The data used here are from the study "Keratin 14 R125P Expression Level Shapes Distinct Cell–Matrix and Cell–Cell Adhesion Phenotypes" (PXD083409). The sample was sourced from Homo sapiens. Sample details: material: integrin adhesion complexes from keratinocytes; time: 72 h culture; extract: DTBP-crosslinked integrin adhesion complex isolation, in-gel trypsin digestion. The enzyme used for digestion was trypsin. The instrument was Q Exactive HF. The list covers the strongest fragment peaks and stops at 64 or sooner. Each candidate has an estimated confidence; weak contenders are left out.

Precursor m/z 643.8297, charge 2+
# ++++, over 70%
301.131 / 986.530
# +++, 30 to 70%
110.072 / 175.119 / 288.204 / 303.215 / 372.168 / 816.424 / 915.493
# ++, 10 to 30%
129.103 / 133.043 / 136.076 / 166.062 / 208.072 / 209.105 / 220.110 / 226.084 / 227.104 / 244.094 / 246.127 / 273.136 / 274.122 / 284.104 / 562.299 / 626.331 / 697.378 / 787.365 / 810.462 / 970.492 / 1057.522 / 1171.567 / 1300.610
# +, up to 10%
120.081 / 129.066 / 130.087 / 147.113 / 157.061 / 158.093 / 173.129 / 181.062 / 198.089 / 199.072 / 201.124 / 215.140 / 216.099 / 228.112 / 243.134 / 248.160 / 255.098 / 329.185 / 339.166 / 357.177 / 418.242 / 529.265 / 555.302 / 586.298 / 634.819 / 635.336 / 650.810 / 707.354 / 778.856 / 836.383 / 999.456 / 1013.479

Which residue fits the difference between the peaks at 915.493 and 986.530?
Observed 71.037, residue mass 71.037, matched to alanine (A).

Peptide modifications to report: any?
No modification to report.

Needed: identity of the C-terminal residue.
R = arginine.

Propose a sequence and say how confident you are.
YHAVGDQLDLR
How sure: near certain, 99%

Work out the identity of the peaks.
- H immonium, 110.072
- Y immonium, 136.076
- y1-NH3, 158.093
- y1, 175.119
- int(HA), 209.105
- int(DQ-CO), 216.099
- int(DQ), 244.094
- a2, 273.136
- y2, 288.204
- b2, 301.131
- int(DQL), 357.177
- b3, 372.168
- y10(2+), 562.299
- precursor-H2O(2+), 634.819
- y7, 816.424
- y8, 915.493
- y9, 986.530
- b9, 999.456

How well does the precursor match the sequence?
The mass error is +2.6 ppm, as the calculated m/z is 643.8280.

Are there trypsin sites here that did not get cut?
There are none.